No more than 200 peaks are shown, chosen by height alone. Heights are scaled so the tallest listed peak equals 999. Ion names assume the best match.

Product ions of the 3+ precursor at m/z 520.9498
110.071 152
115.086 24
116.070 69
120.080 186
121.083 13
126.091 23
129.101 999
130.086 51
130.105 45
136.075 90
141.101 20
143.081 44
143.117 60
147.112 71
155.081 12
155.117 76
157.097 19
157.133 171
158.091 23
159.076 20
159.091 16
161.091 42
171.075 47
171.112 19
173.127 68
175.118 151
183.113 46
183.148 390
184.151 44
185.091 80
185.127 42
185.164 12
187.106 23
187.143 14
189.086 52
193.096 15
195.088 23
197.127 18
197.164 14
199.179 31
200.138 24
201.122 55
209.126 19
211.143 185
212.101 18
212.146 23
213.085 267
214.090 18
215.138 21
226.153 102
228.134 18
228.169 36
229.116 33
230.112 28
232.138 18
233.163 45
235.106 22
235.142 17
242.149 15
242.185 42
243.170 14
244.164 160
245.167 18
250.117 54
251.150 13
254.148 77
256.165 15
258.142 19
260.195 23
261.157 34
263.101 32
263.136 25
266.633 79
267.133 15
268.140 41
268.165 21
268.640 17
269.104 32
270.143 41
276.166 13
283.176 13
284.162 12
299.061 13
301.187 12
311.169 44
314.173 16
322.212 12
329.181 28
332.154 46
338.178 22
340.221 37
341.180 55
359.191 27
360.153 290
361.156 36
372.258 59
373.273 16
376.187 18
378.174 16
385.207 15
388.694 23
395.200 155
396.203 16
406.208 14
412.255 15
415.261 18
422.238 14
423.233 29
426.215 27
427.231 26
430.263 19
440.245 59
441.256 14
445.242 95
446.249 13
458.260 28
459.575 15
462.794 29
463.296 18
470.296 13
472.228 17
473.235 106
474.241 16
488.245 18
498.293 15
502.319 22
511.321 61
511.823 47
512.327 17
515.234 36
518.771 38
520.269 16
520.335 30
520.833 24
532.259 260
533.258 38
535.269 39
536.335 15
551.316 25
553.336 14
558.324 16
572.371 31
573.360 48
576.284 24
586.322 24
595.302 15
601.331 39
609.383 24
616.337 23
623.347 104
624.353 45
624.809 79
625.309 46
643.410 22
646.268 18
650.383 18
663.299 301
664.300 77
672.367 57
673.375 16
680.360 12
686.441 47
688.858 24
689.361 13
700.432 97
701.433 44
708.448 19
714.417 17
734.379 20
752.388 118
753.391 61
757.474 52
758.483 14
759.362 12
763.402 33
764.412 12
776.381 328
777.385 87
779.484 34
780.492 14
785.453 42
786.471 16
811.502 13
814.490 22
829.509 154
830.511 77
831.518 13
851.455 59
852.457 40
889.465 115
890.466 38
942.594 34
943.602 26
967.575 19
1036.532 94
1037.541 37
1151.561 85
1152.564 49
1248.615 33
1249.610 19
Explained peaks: y1 +R at 175.118; y2 +Y at 338.178; y3 +G at 395.200; y4 +H at 532.259; y4²⁺ at 266.633; y5 +M at 663.299; y5²⁺ at 332.154; y6 +I at 776.381; y6²⁺ at 388.694; y7 +I at 889.465; y8 +F at 1036.532; y8²⁺ at 518.771; y9 +D at 1151.561; y9²⁺ at 576.284; y10 +P at 1248.615; y10²⁺ at 624.809; y11²⁺ +K at 688.858; y11³⁺ at 459.575; b2 +AL at 185.127; b6 at 672.367; b7 +I at 785.453; y1-NH3 at 158.091; y3-NH3 at 378.174; y4-NH3 at 515.234; y5-NH3 at 646.268; y6-NH3 at 759.362; b4-NH3²⁺ at 197.127; b5-H2O²⁺ at 254.148; b8-NH3²⁺ at 441.256; a2 at 157.133; int(KPD) at 341.180; int(PDF) at 360.153; int(DFI) at 376.187; int(PDFI) at 473.235; int(KPDF) at 488.245; int(PDFII) at 586.322; immonium H at 110.071; immonium F at 120.080; immonium Y at 136.075; immonium F M+1 at 121.083; y4²⁺ M+1 at 267.133; int(PDF) M+1 at 361.156; y3 M+1 at 396.203; int(PDFI) M+1 at 474.241; y4 M+1 at 533.258; y10²⁺ M+1 at 625.309; y5 M+1 at 664.300; b6 M+1 at 673.375; y11²⁺ M+1 at 689.361; y6 M+1 at 777.385; y7 M+1 at 890.466; y8 M+1 at 1037.541; y9 M+1 at 1152.564; y10 M+1 at 1249.610
Ranking:
1. ALKPDFIIMHGYR, very high
Modified residues: none
Chemical formula: C73H113N19O17S
Calculated mass: 1559.8283 Da
Precursor error: -0.4 ppm
Explained intensity: 37%
Cleavages seen: 11 of 12
Protein: Uncharacterized protein (PHATR_46929, B5Y488)
Probably mixed in: STVESIFTR, 2+, precursor 520.27. Ions: b2 at 189.086; y2 at 276.166; y3 at 423.233; y5 at 623.347; y6 at 752.388; y7 at 851.455

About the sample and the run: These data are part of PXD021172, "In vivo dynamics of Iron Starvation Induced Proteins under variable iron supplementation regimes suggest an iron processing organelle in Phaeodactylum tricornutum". organism=Phaeodactylum tricornutum. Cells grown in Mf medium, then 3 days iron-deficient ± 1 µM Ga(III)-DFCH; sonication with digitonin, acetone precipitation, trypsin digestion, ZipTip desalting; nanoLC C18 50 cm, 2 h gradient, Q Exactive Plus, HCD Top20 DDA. The sample: material: cells. Proteolytic enzyme: trypsin. Analysis was carried out on Q Exactive Plus.